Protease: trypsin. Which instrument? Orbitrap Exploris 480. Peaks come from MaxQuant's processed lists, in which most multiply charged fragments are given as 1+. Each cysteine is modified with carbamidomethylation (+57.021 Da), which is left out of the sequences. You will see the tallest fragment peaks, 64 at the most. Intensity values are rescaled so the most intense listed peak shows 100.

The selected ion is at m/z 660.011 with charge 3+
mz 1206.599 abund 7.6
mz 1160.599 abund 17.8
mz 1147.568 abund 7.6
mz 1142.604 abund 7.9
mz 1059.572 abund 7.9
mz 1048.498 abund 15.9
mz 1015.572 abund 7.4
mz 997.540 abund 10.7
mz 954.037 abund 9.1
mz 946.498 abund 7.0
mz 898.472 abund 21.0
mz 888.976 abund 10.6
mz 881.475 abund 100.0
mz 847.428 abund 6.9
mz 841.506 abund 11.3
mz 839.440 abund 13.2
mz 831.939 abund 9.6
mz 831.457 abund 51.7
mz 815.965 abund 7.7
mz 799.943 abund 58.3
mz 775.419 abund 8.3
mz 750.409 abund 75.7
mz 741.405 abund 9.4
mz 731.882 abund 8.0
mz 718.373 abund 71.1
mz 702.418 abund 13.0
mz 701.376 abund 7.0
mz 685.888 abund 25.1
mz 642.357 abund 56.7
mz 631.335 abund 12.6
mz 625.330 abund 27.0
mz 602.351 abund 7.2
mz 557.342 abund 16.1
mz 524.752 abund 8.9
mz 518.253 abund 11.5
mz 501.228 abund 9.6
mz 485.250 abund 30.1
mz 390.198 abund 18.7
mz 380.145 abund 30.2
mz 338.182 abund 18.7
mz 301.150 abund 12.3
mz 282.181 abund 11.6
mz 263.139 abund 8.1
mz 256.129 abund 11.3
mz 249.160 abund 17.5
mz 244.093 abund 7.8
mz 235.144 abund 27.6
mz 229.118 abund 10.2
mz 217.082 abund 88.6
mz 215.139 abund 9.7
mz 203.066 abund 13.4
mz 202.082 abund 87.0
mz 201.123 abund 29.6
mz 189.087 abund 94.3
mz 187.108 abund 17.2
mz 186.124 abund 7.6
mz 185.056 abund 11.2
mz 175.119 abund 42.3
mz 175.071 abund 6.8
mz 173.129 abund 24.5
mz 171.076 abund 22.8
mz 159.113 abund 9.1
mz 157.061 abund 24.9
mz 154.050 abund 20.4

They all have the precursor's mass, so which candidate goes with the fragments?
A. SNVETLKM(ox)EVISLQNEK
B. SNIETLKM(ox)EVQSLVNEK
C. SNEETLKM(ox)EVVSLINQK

Option A, SNVETLKM(ox)EVISLQNEK. Counting the matched b and y ions gives 14 for A, 4 for B and 3 for C.

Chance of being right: 0.99
Fragment annotation: y3 (390.20), y4 (518.25), y5 (631.34), y6 (718.37), y7 (831.46), y9 (1059.57), y10 (1206.60), y14^2 (839.44), y15^2 (888.98), b2 (202.08), b3 (301.15), b9 (1048.50), b9^2 (524.75), b10 (1147.57), y4-NH3 (501.23), y10-CH4SO (1142.60), b2-NH3 (185.06)